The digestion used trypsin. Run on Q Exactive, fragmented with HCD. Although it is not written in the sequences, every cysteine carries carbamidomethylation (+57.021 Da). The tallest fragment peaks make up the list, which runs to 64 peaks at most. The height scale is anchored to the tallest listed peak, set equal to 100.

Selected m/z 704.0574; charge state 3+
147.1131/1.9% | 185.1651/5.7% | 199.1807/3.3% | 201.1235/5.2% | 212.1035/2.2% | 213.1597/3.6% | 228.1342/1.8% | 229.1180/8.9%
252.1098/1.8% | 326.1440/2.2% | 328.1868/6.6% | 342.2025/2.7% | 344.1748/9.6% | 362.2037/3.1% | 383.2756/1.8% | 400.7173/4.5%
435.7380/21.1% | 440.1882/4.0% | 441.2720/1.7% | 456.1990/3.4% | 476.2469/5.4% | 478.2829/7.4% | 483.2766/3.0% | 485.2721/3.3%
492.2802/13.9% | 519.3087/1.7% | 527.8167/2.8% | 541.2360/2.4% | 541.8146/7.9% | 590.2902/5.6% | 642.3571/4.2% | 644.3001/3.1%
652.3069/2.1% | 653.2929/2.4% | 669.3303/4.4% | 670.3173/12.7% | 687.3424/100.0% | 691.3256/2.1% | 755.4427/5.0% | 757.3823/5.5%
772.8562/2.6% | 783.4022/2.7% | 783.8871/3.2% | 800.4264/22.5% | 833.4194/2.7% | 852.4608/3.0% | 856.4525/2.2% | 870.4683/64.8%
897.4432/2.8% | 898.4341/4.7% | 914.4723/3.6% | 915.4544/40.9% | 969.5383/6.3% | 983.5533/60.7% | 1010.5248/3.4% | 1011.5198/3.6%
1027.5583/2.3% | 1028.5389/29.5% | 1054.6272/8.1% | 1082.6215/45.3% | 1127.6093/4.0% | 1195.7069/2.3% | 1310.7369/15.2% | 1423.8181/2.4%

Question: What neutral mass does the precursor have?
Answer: 2109.150 Da; that is (m/z − 1.00728) times 3.

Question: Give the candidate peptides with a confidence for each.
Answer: LIRDGSIDLVIN(+0.98)LPNNNTK
Conf.: 99%
Alternative assignments: none close

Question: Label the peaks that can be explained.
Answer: 147.11 -> y(1), 185.17 -> LV-CO internal, 199.18 -> a(2), 201.12 -> SI internal, 212.10 -> PN internal, 213.16 -> LV internal, 229.12 -> ID internal, 326.14 -> PNN internal, 328.19 -> DLV internal, 342.20 -> IDL internal, 344.17 -> y(6)²⁺, 362.20 -> y(3), 383.28 -> b(3), 400.72 -> y(7)²⁺, 435.74 -> b(8)²⁺, 440.19 -> PNNN internal, 441.27 -> IDLV internal, 476.25 -> y(4), 483.28 -> b(9)-H2O²⁺, 492.28 -> b(9)²⁺, 541.24 -> PNNNT internal, 541.81 -> b(10)²⁺, 590.29 -> y(5), 642.36 -> b(6), 669.33 -> y(6)-H2O, 670.32 -> y(6)-NH3, 687.34 -> y(6), 755.44 -> b(7), 783.40 -> y(7)-NH3, 800.43 -> y(7), 852.46 -> b(8)-H2O, 870.47 -> b(8), 897.44 -> y(8)-H2O, 898.43 -> y(8)-NH3, 915.45 -> y(8), 983.55 -> b(9), 1010.52 -> y(9)-H2O, 1011.52 -> y(9)-NH3, 1028.54 -> y(9), 1054.63 -> a(10), 1082.62 -> b(10), 1127.61 -> y(10), 1195.71 -> b(11), 1310.74 -> b(12), 1423.82 -> b(13)

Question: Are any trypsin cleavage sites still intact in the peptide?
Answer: The enzyme failed to cut after R3, giving a count of 1.

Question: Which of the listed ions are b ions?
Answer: b3, b6, b7, b8, b9, b10, b11, b12 and b13.

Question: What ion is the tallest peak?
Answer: The m/z 687.3424 peak is y(6), meaning the last 6 residues (PNNNTK), charge 1+.